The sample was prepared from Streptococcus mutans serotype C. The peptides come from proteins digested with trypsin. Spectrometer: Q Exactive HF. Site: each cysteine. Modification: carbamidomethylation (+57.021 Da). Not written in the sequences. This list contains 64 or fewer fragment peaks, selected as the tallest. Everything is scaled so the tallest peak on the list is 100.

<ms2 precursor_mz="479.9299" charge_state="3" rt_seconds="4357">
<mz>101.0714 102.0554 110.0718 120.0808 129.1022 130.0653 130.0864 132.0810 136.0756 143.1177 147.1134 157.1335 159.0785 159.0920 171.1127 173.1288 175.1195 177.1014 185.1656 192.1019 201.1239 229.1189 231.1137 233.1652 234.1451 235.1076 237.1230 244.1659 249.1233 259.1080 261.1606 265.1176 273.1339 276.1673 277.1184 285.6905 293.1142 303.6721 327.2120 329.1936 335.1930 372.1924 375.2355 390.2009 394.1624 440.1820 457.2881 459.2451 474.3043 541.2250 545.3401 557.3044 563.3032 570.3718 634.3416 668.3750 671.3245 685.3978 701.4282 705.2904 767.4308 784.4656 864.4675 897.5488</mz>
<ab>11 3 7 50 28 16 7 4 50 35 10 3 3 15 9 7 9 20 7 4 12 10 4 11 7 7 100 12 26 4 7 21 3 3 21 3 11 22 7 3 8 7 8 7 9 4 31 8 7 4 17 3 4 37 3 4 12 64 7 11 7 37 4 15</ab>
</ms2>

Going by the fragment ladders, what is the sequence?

The precursor ion (m/z 479.9299, charge 3+) has a neutral mass of 1436.768 Da.

y series, read from the C-terminus, beginning at water plus a proton (19.018):
y1 147.1134: +128.0956 = K
y2 244.1659: +97.0525 = P
y4 457.2881: +213.1222 = possibly G + R, or N + V (order not shown)
y5 570.3718: +113.0837 = L/I
y6 685.3978: +115.0260 = D
y7 784.4656: +99.0678 = V
y8 897.5488: +113.0832 = L/I
From the last y ion up to MH+: 540.23 = unidentified residues

b fragments, read from the N-terminus, starting with one proton (1.007):
b2 265.1176: +264.1103 = possibly T + Y (order not shown)
b3 394.1624: +129.0448 = E
b4 541.2250: +147.0626 = F

From these steps alone: (264.1103 Da)EFLVDL(213.1222 Da)PK. L is written for L/I.

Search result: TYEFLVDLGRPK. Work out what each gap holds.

264.1103 Da is TY, whose residues add up to 264.111.
213.1222 Da is GR, whose residues add up to 213.123.
The peptide's calculated mass is 1436.766 Da.

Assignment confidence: firm
Assignments: 147.11 (y(1)), 244.17 (y(2)), 457.29 (y(4)), 570.37 (y(5)), 285.69 (y(5)^2), 685.40 (y(6)), 784.47 (y(7)), 897.55 (y(8)), 265.12 (b(2)), 394.16 (b(3)), 541.23 (b(4)), 129.10 (y(1)-H2O), 130.09 (y(1)-NH3), 668.38 (y(6)-NH3), 767.43 (y(7)-NH3), 237.12 (a(2)), 143.12 (LG-CO internal), 171.11 (LG internal), 201.12 (DL-CO internal), 229.12 (DL internal), 233.17 (FL-CO internal), 249.12 (EF-CO internal), 259.11 (EF-H2O internal), 261.16 (FL internal), 277.12 (EF internal), 293.11 (YE internal), 327.21 (LGR internal), 372.19 (EFL-H2O internal), 390.20 (EFL internal), 440.18 (YEF internal), 102.06 (Imm-E), 120.08 (Imm-F), 136.08 (Imm-Y)
Another precursor seems to contribute: IAAWAPEGVAVVTR, charge 3, m/z 480.60; its peaks: 175.12 (y(1)), 276.17 (y(2)), 375.24 (y(3)), 474.30 (y(4)), 545.34 (y(5)), 701.43 (y(7))